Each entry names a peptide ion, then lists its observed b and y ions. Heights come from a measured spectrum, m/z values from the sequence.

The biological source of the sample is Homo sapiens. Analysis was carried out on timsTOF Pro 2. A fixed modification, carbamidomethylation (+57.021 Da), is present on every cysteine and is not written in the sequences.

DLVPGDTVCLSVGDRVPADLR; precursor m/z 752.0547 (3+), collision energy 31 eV
229.118 36 b2
288.203 11 y2
328.187 24 b3
592.823 28 y11^2
670.388 71 y6
729.380 27 y13^2
778.914 54 y14^2
826.489 27 y7
829.438 14 y15^2
886.952 14 y16^2
915.462 11 y17^2
963.989 100 y18^2
1013.523 61 y19^2
1070.519 57 b10
1313.641 45 b13

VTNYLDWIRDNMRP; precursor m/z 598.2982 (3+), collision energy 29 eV
451.237 62 y7^2
478.230 40 b4
517.255 29 y4
544.277 65 y8^2
601.790 100 y9^2
658.332 43 y10^2
739.864 57 y11^2
788.383 74 y6
796.886 56 y12^2
839.412 80 b13^2
847.409 63 y13^2

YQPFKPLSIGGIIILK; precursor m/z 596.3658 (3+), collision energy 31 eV
292.129 100 b2
562.376 48 y11^2
664.345 18 b5
713.492 68 y7
748.484 17 y14^2
826.576 20 y8
913.608 15 y9
1123.745 72 y11

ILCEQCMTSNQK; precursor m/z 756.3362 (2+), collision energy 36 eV
227.175 31 b2
387.206 26 b3
389.214 25 y3
476.246 100 y4
516.249 55 b4
577.294 43 y5
644.307 28 b5
708.334 48 y6
804.338 24 b6
868.365 51 y7
935.378 46 b7
996.424 30 y8
1125.466 48 y9
1285.497 33 y10